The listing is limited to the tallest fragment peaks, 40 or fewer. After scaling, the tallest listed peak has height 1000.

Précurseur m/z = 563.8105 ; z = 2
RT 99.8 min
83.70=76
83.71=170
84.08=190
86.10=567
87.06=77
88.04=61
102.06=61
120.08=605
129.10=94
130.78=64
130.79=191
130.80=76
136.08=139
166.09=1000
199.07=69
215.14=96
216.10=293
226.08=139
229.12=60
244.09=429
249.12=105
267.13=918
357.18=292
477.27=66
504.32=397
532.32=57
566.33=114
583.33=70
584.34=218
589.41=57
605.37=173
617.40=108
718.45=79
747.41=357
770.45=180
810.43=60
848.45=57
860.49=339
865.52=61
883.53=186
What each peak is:
ion	m/z
y1 +F	166.09
y2 +T	267.13
y6	770.45
y7 +I	883.53
b2 +NE	244.09
b3 +I	357.18
b5 +KV	584.34
b6 +Y	747.41
b7 +I	860.49
y2-H2O	249.12
y7-H2O	865.52
b2-H2O	226.08
b5-H2O	566.33
a1	87.06
a2	216.10
int. IT	215.14
int. VYIT	477.27
int. IKVY	504.32
immonium K-NH3	84.08
immonium L/I	86.10
immonium E	102.06
immonium F	120.08
immonium Y	136.08
Best candidate: NEIKVYITF
Certainty: firm
Modifications: none
Monoisotopic mass: 1125.6070 Da
Mass error: -0.5 ppm
Explained intensity: 82%
Protein: Mast cell carboxypeptidase A (CPA3, P15088)
Location: 295-303
Organism: Homo sapiens
Measured neutral mass: 1125.606 Da
Order not shown by the fragments: N1-E2, K4-V5

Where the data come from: Organism(s): Homo sapiens. Experimental condition: material: xenograft tumor from NSG mouse; clinical group: acute myeloid leukemia; extract: MHC class I peptides. The spectra come from peptides that were not subjected to protease digestion. Run on Q Exactive HF.